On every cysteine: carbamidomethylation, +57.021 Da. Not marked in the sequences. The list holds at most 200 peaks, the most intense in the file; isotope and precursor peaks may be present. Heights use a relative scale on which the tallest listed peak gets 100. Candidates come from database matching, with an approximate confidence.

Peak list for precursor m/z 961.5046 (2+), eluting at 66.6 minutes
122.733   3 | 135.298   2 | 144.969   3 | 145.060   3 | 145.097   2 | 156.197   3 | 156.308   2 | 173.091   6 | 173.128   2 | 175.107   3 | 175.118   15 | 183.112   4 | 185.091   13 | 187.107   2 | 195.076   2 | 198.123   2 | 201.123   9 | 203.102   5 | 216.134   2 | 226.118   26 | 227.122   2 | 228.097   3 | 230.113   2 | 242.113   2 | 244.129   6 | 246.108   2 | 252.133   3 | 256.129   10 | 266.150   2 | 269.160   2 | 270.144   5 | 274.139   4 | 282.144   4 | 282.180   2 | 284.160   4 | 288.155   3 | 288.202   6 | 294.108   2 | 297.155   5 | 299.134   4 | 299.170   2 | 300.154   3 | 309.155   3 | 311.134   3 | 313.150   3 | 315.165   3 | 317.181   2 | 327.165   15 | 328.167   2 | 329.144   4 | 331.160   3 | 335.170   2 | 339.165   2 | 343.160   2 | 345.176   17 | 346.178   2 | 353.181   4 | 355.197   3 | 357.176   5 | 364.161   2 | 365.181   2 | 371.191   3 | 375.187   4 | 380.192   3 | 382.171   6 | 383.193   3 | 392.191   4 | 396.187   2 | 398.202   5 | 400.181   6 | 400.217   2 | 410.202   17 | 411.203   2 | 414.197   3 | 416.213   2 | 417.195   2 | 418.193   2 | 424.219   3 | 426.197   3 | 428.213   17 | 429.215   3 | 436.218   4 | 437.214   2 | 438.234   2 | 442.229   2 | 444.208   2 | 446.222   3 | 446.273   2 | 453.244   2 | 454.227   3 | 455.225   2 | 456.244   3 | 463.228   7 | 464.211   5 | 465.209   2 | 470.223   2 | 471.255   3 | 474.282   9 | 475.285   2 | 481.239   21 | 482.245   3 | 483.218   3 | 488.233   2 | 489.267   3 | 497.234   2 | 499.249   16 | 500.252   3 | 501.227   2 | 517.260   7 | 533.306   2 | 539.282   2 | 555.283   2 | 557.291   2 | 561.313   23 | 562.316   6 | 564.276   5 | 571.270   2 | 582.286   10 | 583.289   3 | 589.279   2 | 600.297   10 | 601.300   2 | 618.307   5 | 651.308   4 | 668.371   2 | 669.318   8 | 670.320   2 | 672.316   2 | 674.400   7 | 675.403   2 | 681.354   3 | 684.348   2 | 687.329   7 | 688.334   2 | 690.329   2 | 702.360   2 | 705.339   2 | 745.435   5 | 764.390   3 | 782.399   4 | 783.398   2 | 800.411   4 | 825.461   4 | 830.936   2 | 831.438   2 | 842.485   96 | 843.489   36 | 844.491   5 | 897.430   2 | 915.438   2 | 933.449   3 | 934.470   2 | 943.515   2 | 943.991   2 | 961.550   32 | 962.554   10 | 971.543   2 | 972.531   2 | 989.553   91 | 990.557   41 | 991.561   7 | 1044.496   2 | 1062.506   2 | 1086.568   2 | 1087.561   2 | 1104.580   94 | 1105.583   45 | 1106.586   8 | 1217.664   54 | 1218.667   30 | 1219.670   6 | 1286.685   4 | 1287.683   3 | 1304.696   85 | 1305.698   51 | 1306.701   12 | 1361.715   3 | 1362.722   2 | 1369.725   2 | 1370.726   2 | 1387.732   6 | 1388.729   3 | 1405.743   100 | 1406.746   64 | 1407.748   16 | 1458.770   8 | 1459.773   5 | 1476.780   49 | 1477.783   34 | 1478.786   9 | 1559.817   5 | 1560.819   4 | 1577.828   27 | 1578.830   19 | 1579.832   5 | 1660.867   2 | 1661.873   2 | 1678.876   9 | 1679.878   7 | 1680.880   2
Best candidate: GSVTTATSLDFPALSWLR (99%)
Modifications: none | Monoisotopic mass: 1920.9945 Da | Precursor error: +0.1 ppm | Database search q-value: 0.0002 | Protein match: Glycinin G1 (GY1, P04776) | Residues: 339-356 | Residues whose order the peaks leave open: G1-S2
Peak assignments: 145.060 (b2), 145.097 (int. TA-CO), 173.091 (int. TA), 173.128 (int. VT-CO), 175.107 (int. TT-CO), 175.118 (y1), 183.112 (int. VT-H2O), 185.091 (int. TT-H2O), 187.107 (int. SV), 201.123 (int. VT), 203.102 (int. TT), 216.134 (a3), 226.118 (b3-H2O), 227.122 (b3-H2O iso1), 244.129 (b3), 256.129 (int. TTA-H2O), 270.144 (int. SVT-H2O), 274.139 (int. TTA), 282.180 (int. PAL), 288.155 (int. SVT), 288.202 (y2), 317.181 (a4), 327.165 (b4-H2O), 328.167 (b4-H2O iso1), 345.176 (b4), 346.178 (b4 iso1), 375.187 (int. TTAT), 417.195 (int. TSLD), 428.213 (b5-H2O), 429.215 (b5-H2O iso1), 446.222 (b5), 474.282 (y3), 475.285 (y3 iso1), 489.267 (a6), 499.249 (b6-H2O), 500.252 (b6-H2O iso1), 517.260 (b6), 561.313 (y4), 562.316 (y4 iso1), 600.297 (b7-H2O), 601.300 (b7-H2O iso1), 618.307 (b7), 668.371 (int. PALSWL), 674.400 (y5), 675.403 (y5 iso1), 687.329 (b8-H2O), 688.334 (b8-H2O iso1), 705.339 (b8), 745.435 (y6), 800.411 (b9-H2O), 825.461 (y7-NH3), 830.936 (y15-H2O++), 831.438 (y15-H2O++ iso1), 842.485 (y7), 843.489 (y7 iso1), 844.491 (y7 iso2), 915.438 (b10-H2O), 933.449 (b10), 971.543 (y8-H2O), 972.531 (y8-NH3), 989.553 (y8), 990.557 (y8 iso1), 991.561 (y8 iso2), 1062.506 (b11-H2O), 1086.568 (y9-H2O), 1087.561 (y9-NH3), 1104.580 (y9), 1105.583 (y9 iso1), 1106.586 (y9 iso2), 1217.664 (y10), 1218.667 (y10 iso1), 1219.670 (y10 iso2), 1286.685 (y11-H2O), 1287.683 (y11-H2O iso1), 1304.696 (y11), 1305.698 (y11 iso1), 1306.701 (y11 iso2), 1387.732 (y12-H2O), 1388.729 (y12-H2O iso1), 1405.743 (y12), 1406.746 (y12 iso1), 1407.748 (y12 iso2), 1458.770 (y13-H2O), 1459.773 (y13-H2O iso1), 1476.780 (y13), 1477.783 (y13 iso1), 1478.786 (y13 iso2), 1559.817 (y14-H2O), 1560.819 (y14-H2O iso1), 1577.828 (y14), 1578.830 (y14 iso1), 1579.832 (y14 iso2), 1660.867 (y15-H2O), 1661.873 (y15-H2O iso1), 1678.876 (y15), 1679.878 (y15 iso1), 1680.880 (y15 iso2)

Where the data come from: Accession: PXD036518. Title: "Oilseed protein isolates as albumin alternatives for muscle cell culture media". Sample conditions: organism: Glycine max; material: soybean protein isolate; extract: alkaline extraction, acid precipitation, soluble at pH 7.2, ultrafiltration 3 kDa. Cleaved with trypsin. Fragmentation was carried out by HCD, with Orbitrap Exploris 480 as the instrument.